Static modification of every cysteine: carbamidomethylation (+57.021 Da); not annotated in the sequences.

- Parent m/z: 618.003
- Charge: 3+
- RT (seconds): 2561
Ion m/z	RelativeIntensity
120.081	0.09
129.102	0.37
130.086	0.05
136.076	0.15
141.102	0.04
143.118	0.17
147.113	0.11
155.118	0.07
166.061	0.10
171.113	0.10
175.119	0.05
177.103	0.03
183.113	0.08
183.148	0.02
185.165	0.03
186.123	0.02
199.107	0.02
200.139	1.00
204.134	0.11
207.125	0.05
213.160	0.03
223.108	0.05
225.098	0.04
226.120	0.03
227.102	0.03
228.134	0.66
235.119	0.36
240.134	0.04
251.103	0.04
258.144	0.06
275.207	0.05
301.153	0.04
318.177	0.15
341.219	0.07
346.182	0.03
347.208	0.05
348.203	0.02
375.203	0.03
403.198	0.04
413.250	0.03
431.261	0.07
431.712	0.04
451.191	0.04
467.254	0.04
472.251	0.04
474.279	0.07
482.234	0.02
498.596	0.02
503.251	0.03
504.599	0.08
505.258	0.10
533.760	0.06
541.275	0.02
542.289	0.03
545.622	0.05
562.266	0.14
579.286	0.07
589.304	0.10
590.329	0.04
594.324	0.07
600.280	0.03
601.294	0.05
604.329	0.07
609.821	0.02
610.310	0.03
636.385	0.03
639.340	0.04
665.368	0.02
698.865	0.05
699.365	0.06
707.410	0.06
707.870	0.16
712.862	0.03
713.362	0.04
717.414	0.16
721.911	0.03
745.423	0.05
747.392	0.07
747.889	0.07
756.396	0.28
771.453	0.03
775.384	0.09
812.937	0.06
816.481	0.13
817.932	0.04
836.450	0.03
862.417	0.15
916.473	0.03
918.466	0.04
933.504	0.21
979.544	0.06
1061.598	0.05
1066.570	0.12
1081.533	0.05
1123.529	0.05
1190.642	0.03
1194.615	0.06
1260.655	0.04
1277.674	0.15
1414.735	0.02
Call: NIIPHSEKPELYINGK (near certain)
Mods: none
Cleavages seen: 14 of 15
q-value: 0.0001
Precursor neutral mass: 1850.987 Da
Order taken from the database: N1-I2
Fragment matches: 147.113 (y1), 204.134 (y2), 318.177 (y3), 431.261 (y4), 594.324 (y5), 707.410 (y6), 836.450 (y7), 933.504 (y8), 467.254 (y8^2), 1061.598 (y9), 1190.642 (y10), 1277.674 (y11), 639.340 (y11^2), 1414.735 (y12), 707.870 (y12^2), 756.396 (y13^2), 504.599 (y13^3), 812.937 (y14^2), 228.134 (b2), 341.219 (b3), 129.102 (y1-H2O), 130.086 (y1-NH3), 186.123 (y2-H2O), 301.153 (y3-NH3), 413.250 (y4-H2O), 916.473 (y8-NH3), 1260.655 (y11-NH3), 698.865 (y12-H2O^2), 747.392 (y13-H2O^2), 747.889 (y13-NH3^2), 200.139 (a2), 199.107 (internal PE-CO), 207.125 (internal PH-CO), 225.098 (internal HS), 227.102 (internal PE), 235.119 (internal PH), 240.134 (internal EK-H2O), 258.144 (internal EK), 348.203 (internal IPH), 451.191 (internal PHSE), 482.234 (internal HSEK), 503.251 (internal PELY), 579.286 (internal PHSEK), 136.076 (immonium Y), 699.365 (y12-H2O^2 iso1)

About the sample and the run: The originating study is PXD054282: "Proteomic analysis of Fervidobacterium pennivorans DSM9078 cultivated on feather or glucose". Biological source: Fervidobacterium pennivorans DSM 9078. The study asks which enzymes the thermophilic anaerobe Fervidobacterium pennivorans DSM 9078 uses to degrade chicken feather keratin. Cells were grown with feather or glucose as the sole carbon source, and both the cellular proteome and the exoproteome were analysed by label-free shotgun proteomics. The peptides result from digestion with trypsin. The mass spectrometer used for acquisition was Orbitrap Exploris 480.